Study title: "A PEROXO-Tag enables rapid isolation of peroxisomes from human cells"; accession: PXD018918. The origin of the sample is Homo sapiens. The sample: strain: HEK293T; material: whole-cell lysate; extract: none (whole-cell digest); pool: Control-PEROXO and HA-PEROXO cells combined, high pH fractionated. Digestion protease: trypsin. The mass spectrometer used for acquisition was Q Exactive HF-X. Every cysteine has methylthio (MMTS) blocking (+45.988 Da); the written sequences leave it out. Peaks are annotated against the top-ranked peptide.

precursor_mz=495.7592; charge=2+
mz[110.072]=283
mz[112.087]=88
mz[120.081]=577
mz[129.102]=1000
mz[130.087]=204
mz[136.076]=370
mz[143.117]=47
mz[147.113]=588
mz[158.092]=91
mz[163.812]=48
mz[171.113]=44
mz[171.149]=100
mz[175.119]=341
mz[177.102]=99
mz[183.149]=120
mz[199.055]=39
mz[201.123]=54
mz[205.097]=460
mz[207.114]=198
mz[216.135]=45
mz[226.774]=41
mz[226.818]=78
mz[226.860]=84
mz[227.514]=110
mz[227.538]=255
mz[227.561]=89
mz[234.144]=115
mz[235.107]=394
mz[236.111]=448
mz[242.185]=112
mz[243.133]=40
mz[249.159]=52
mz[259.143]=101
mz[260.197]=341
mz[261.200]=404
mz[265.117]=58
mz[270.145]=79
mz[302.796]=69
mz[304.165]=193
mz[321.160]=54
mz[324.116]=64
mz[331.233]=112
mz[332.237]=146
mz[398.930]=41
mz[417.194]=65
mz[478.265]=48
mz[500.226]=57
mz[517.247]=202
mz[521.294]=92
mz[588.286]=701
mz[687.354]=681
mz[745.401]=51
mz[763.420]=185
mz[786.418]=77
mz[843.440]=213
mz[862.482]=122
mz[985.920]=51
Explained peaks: 175.119 [y1 +R]; 517.247 [y4 +NNN]; 588.286 [y5 +A]; 687.354 [y6 +V]; 786.418 [y7 +V]; 843.440 [y8 +G]; 205.097 [b2 +FG]; 304.165 [b3 +V]; 158.092 [y1-NH3]; 500.226 [y4-NH3]; 177.102 [a2]; 112.087 [imm R-NH3]; 120.081 [imm F]
Leading candidate: FGVVANNNR
Probability correct: 99%
Mods: none
Matched intensity: 35%
Bond coverage: 6 of 8
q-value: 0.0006
Measured neutral mass: 989.504 Da
Order taken from the database: none